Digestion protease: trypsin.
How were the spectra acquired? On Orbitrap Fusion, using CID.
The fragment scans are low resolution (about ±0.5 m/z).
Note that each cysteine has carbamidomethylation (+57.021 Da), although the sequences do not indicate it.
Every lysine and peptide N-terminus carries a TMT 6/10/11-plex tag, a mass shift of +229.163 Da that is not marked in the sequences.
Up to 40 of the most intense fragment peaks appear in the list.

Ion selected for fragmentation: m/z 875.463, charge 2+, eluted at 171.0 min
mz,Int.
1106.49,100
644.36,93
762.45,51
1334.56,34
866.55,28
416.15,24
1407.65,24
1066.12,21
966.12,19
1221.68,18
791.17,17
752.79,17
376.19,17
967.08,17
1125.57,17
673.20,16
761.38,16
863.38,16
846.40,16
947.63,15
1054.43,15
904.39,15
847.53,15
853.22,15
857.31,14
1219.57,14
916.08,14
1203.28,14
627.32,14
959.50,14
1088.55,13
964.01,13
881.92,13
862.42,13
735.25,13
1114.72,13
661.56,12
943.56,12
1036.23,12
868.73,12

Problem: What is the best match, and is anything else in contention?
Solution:
1) IGEDFISDLDQLR - 99%

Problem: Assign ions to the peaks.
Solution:
416.15,y3
644.36,y5 or b4
791.17,b5
846.40,y7
866.55,precursor-H2O^2
904.39,b6
959.50,y8
1088.55,b8-H2O or y9-H2O
1106.49,y9
1219.57,b9
1221.68,y10
1334.56,b10
1407.65,y12